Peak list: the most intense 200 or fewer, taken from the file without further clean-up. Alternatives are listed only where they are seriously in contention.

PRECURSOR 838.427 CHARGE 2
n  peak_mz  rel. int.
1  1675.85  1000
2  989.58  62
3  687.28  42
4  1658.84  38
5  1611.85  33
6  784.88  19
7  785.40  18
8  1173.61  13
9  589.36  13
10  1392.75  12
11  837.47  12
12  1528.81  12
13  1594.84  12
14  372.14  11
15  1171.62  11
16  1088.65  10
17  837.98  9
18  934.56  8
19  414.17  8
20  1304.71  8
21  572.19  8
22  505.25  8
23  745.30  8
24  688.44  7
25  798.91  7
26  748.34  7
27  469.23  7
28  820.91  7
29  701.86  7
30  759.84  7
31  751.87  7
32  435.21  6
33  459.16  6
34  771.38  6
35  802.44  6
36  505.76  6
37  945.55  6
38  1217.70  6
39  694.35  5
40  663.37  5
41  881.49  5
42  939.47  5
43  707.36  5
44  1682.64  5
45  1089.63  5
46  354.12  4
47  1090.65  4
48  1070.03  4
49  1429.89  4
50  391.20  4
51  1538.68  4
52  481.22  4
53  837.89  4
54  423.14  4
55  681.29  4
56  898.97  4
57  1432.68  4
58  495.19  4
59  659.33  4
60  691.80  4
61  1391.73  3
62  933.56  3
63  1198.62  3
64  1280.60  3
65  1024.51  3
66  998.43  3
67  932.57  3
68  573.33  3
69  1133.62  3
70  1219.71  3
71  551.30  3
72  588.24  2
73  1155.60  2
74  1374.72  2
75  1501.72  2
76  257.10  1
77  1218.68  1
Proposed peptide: M[+15.9949]HSSEVGPFVSK[+86.0368]IR
Certainty: 40%
Neutral mass: 1674.839 Da
Ion assignments:
257.10,a2
354.12,b3-H2O
372.14,b3
459.16,b4
589.36,y4
687.28,b6
688.44,y5
932.57,y7
989.58,y8
1088.65,y9
1217.70,y10
1304.71,y11
1374.72,y12-NH3
1391.73,y12
1501.72,b13
1528.81,y13
1675.85,precursor

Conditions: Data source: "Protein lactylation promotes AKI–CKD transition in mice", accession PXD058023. The origin of the sample is Mus musculus. Digestion protease: trypsin. Data acquired on timsTOF Pro. Peaks come from MaxQuant's processed lists, in which most multiply charged fragments are given as 1+.